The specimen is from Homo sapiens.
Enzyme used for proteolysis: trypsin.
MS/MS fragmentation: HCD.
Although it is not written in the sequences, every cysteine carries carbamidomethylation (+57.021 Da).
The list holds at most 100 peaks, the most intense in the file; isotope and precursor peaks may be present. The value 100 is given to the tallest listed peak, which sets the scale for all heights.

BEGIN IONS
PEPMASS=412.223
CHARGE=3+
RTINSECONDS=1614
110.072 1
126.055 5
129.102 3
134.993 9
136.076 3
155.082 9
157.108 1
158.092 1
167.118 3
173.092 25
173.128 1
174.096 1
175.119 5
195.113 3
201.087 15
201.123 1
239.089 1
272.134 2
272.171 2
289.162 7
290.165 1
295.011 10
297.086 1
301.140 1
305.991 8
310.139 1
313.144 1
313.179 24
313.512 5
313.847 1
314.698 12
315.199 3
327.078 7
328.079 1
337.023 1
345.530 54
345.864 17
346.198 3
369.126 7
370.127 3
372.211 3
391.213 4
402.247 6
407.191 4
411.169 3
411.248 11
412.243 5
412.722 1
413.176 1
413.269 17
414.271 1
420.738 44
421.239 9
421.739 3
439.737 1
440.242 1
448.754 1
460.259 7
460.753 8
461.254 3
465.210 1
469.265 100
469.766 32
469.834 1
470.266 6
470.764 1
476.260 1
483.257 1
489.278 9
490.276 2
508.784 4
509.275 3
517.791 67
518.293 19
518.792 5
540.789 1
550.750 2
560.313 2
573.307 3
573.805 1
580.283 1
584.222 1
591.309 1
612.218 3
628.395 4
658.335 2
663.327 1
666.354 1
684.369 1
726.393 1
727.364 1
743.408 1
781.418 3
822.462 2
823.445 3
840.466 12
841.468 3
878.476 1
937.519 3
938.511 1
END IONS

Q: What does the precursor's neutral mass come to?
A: 1233.647 Da, obtained as 3 × (m/z − 1.00728).

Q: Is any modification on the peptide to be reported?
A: No, none to report.

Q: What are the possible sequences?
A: AEPPPDSLRPR, probability 99%

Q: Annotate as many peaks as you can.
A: 175.119 y1, 272.171 y2, 628.395 y5, 314.698 y5^2+, 743.408 y6, 372.211 y6^2+, 840.466 y7, 420.738 y7^2+, 937.519 y8, 469.265 y8^2+, 313.179 y8^3+, 517.791 y9^2+, 345.530 y9^3+, 201.087 b2, 157.108 y1-H2O, 158.092 y1-NH3, 726.393 y6-NH3, 822.462 y7-H2O, 823.445 y7-NH3, 460.259 y8-H2O^2+, 460.753 y8-NH3^2+, 508.784 y9-H2O^2+, 509.275 y9-NH3^2+, 573.307 y10-H2O^2+, 173.092 a2, 167.118 int(PP-CO), 173.128 int(SL-CO), 195.113 int(PP), 201.123 int(SL), 310.139 int(PPD), 407.191 int(PPPD), 666.354 int(PPDSLR), 174.096 a2 M+1, 313.512 y8^3+ M+1, 313.847 y8^3+ M+2, 315.199 y5^2+ M+1, 345.864 y9^3+ M+1, 346.198 y9^3+ M+2, 421.239 y7^2+ M+1, 421.739 y7^2+ M+2, 461.254 y8-NH3^2+ M+1, 469.766 y8^2+ M+1, 470.266 y8^2+ M+2, 470.764 y8^2+ M+3, 518.293 y9^2+ M+1, 518.792 y9^2+ M+2, 573.805 y10-H2O^2+ M+1, 841.468 y7 M+1